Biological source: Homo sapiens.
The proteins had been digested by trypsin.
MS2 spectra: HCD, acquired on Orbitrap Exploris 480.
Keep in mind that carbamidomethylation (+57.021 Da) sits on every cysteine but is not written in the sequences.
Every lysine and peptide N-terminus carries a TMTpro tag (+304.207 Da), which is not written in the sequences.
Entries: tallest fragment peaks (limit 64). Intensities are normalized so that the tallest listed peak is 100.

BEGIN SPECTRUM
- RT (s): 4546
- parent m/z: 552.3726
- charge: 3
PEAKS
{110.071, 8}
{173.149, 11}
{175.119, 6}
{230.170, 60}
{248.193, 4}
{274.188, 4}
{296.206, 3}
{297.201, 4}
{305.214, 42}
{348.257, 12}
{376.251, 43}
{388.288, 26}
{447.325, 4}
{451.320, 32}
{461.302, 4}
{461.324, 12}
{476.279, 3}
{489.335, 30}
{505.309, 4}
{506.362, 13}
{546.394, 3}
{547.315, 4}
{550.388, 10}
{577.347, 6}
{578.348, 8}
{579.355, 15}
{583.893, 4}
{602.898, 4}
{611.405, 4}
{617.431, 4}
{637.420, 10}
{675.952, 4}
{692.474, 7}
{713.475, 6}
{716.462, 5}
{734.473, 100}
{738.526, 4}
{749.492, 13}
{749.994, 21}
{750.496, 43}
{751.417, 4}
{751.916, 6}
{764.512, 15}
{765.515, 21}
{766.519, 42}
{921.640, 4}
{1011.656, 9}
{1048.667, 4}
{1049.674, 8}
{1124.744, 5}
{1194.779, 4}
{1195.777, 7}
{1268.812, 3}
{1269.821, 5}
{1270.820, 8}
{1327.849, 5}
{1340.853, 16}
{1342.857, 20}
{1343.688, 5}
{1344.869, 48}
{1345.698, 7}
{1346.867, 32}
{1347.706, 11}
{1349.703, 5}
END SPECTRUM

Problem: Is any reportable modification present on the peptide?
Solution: No, none.

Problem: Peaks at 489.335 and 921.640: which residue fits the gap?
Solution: The difference is 432.305, which corresponds to lysine (K) with a TMTpro tag, residue mass 432.302.

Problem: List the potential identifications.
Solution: ALKPSVK (0.99)

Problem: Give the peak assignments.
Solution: 305.214 is whole tag, 348.257 is a1, 376.251 is b1, 451.320 is y1, 461.324 is b3^2, 489.335 is b2, 550.388 is y2, 583.893 is y5^2, 602.898 is b6^2, 637.420 is y3, 716.462 is y4-H2O, 734.473 is y4, 921.640 is b3

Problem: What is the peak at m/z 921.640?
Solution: It is b3 at m/z 921.640: the first 3 residues (ALK), charge 1+.

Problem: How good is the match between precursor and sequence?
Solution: The calculated m/z is 552.3727, so the error is -0.2 ppm.

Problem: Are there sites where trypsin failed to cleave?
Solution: No, none.